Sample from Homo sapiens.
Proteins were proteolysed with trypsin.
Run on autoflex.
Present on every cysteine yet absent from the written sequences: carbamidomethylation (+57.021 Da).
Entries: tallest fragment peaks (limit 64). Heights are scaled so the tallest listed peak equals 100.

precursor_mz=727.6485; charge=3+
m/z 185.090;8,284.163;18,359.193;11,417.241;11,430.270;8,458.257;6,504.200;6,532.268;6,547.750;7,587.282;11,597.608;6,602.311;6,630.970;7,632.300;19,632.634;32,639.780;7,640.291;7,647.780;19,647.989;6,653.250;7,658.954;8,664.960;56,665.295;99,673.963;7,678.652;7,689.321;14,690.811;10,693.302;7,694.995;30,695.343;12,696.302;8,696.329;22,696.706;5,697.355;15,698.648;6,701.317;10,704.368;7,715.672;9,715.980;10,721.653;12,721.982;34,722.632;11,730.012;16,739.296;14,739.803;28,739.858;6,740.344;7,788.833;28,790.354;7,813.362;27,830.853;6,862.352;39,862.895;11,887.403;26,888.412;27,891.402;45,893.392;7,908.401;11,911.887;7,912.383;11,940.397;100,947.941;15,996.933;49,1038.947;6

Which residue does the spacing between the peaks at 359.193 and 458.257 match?
Delta = 99.064; match: valine (V) (residue mass 99.068).

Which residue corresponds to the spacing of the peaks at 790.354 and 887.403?
Gap: 97.049 | Match: proline (P) | Residue mass: 97.053

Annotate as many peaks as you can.
y4 = 417.241 | y5 +D = 532.268 | y7 +EE = 790.354 | y8 +P = 887.403 | y11(2+) +S(+79.97)HN = 653.250 | y13(2+) +TA = 739.296 | y14(2+) +V = 788.833 | y15(2+) +M(+15.99) = 862.352 | y16(2+) +V = 911.887 | y17(2+) +G = 940.397 | y18(2+) +I = 996.933 | y18(3+) = 664.960 | b4 = 359.193 | b5 +V = 458.257 | b7 +M(+15.99)V = 704.368 | b12(2+) = 647.780 | b13(2+) +P = 696.302 | y12-H3PO4(2+) = 639.780 | y14-H3PO4(2+) = 739.858 | y15-H3PO4(2+) = 813.362 | y16-H3PO4(2+) = 862.895 | y17-H3PO4(2+) = 891.402 | y17-CH4SO(2+) = 908.401 | y18-H3PO4(2+) = 947.941 | y19-NH3(2+) = 1038.947 | b3-H2O = 284.163 | b6-H2O = 587.282 | precursor-H3PO4(3+) = 694.995 | precursor-H2O(3+) = 721.653 | precursor-NH3(3+) = 721.982 | y18(3+) M+1 = 665.295 | y8 M+1 = 888.412 | y16(2+) M+1 = 912.383

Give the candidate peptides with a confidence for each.
1. STIGVM(+15.99)VTAS(+79.97)HNPEEDNGVK, probability 95%
2. STIGVM(+15.99)VT(+79.97)ASHNPEEDNGVK, probability 5%
Localization is not certain.